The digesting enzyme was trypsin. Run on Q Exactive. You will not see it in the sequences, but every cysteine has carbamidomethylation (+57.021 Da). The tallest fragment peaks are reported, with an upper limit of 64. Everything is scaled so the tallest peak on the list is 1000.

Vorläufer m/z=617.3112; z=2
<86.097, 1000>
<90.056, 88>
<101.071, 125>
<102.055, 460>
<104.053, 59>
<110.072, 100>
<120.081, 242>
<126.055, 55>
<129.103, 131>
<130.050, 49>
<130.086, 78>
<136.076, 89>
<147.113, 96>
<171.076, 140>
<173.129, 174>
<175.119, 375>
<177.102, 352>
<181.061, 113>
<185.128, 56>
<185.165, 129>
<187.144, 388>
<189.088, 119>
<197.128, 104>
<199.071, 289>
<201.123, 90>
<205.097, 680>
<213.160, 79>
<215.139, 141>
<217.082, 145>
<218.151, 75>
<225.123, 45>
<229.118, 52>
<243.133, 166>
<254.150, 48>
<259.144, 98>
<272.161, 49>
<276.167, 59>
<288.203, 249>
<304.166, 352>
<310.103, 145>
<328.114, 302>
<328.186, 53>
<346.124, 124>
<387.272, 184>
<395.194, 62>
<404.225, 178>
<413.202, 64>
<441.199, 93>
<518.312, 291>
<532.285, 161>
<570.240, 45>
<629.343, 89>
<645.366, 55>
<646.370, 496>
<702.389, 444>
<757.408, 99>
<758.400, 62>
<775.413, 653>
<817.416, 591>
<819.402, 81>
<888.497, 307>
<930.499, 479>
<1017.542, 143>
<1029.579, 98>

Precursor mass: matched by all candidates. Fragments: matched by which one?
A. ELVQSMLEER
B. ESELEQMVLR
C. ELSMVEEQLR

Answer: B
Matching the b and y ions to the spectrum gives 3 for A, 10 for B and 3 for C.

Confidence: 0.99
Assigned peaks: 175.12 -> y1, 288.20 -> y2, 387.27 -> y3, 518.31 -> y4, 646.37 -> y5, 775.41 -> y6, 888.50 -> y7, 1017.54 -> y8, 217.08 -> b2, 346.12 -> b3, 629.34 -> y5-17, 757.41 -> y6-18, 199.07 -> b2-18, 328.11 -> b3-18, 441.20 -> b4-18, 570.24 -> b5-18, 102.06 -> a1, 189.09 -> a2, 185.17 -> int. VL-28, 213.16 -> int. VL, 215.14 -> int. EL-28, 225.12 -> int. EL-18, 243.13 -> int. EL, 86.10 -> imm. L/I, 101.07 -> imm. Q, 104.05 -> imm. M